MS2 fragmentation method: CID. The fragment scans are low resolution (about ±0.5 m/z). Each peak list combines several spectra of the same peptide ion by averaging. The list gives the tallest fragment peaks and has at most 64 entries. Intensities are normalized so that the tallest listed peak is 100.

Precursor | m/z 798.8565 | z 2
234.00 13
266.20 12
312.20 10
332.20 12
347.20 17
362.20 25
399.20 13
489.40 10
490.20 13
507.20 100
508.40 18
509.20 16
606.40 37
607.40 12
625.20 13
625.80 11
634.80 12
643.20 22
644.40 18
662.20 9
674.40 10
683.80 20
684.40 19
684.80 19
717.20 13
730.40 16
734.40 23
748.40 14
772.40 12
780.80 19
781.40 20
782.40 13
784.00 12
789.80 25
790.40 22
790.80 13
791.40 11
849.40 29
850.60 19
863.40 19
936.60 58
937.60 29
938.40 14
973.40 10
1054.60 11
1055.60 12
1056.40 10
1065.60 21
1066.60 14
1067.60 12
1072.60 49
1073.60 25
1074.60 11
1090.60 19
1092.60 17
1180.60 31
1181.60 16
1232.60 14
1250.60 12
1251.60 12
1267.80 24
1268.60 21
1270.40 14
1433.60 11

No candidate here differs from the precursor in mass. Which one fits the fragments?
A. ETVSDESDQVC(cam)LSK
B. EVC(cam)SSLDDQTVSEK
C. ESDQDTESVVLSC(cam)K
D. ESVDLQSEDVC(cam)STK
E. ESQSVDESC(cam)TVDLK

A, which is ETVSDESDQVC(cam)LSK. b and y ions matched in the spectrum: 15 for A, 3 for B, 5 for C, 1 for D and 2 for E.

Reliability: very strong, 99%
Explained peaks: [(234.00, "y2"), (312.20, "b3-H2O"), (347.20, "y3"), (399.20, "b4-H2O"), (489.40, "y4-H2O"), (507.20, "y4"), (508.40, "y4 M+1"), (606.40, "y5"), (607.40, "y5 M+1"), (643.20, "b6-H2O"), (730.40, "b7-H2O"), (734.40, "y6"), (748.40, "b7"), (789.80, "precursor-H2O^2"), (849.40, "y7"), (850.60, "y7 M+1"), (863.40, "b8"), (936.60, "y8"), (937.60, "y8 M+1"), (973.40, "b9-H2O"), (1065.60, "y9"), (1066.60, "y9 M+1"), (1072.60, "b10-H2O"), (1073.60, "b10-H2O M+1"), (1090.60, "b10"), (1180.60, "y10"), (1181.60, "y10 M+1"), (1232.60, "b11-H2O"), (1250.60, "b11"), (1267.80, "y11"), (1433.60, "b13-NH3")]